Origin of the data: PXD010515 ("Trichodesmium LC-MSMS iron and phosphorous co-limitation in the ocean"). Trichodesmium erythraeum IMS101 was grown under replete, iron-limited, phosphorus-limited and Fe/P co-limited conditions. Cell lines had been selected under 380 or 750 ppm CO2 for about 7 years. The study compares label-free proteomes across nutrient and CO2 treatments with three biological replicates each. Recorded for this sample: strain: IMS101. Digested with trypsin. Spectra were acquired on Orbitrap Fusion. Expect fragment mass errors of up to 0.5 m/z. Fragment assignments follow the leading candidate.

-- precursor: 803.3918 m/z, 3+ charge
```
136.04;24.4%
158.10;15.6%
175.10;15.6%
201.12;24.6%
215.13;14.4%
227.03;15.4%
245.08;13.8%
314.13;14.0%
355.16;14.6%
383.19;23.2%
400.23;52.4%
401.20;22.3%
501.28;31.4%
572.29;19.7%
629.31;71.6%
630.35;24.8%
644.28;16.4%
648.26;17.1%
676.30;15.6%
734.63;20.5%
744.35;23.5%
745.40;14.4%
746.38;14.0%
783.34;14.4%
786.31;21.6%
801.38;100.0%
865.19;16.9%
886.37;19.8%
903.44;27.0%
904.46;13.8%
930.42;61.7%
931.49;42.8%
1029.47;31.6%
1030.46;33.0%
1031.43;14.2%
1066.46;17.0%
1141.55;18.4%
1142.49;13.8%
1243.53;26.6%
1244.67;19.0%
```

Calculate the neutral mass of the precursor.
That works out to 2407.154 Da: (m/z − 1.00728) × 3.

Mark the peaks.
y1+ +R 175.10 | y3+ +PQ 400.23 | y4+ +T 501.28 | y5+ +A 572.29 | y6+ +G 629.31 | y7+ +D 744.35 | y8+ +G 801.38 | y9+ +E 930.42 | y10+ +V 1029.47 | y12+ +DV 1243.53 | b2+ +VT 201.12 | b9+ 903.44 | b10+ +Y 1066.46 | y1-NH3+ 158.10 | y3-NH3+ 383.19 | y8-H2O+ 783.34 | b7-H2O+ 644.28 | b9-NH3+ 886.37 | Imm-Y 136.04 | y6+ isotope 630.35 | y7+ isotope 745.40 | b9+ isotope 904.46 | y9+ isotope 931.49 | y12+ isotope 1244.67

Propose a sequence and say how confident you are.
VTTTDSGLQYVDVVEGDGATPQR
Probability: 0.99